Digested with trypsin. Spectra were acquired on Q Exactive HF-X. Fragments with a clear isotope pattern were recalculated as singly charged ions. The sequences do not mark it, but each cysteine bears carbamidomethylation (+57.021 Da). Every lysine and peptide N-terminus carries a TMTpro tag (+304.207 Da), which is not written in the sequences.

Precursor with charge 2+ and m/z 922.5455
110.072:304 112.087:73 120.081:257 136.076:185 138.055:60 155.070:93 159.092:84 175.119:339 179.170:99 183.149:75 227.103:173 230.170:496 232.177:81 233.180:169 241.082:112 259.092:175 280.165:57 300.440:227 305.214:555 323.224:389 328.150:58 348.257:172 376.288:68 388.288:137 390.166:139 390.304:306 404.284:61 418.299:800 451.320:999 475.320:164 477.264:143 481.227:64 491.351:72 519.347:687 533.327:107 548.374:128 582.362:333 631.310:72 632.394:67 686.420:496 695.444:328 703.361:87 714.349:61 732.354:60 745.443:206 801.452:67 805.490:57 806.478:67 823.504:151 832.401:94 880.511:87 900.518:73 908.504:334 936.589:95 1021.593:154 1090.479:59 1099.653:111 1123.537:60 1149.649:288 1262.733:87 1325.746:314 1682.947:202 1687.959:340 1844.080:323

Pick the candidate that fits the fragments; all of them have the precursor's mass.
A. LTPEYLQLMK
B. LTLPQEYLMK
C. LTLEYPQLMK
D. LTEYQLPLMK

Pick A, LTPEYLQLMK.

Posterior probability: 0.99
Interpreted peaks:
451.320 y1
582.362 y2
695.444 y3
823.504 y4
936.589 y5
1099.653 y6
1325.746 y8
418.299 b1
519.347 b2
745.443 b4
908.504 b5
1021.593 b6
1149.649 b7
1262.733 b8
805.490 y4-H2O
806.478 y4-NH3
390.304 a1
491.351 a2
880.511 a5
1844.080 parent
227.103 PE internal
328.150 TPE internal
390.166 PEY internal
631.310 PEYLQ internal
136.076 Y immonium
305.214 whole tag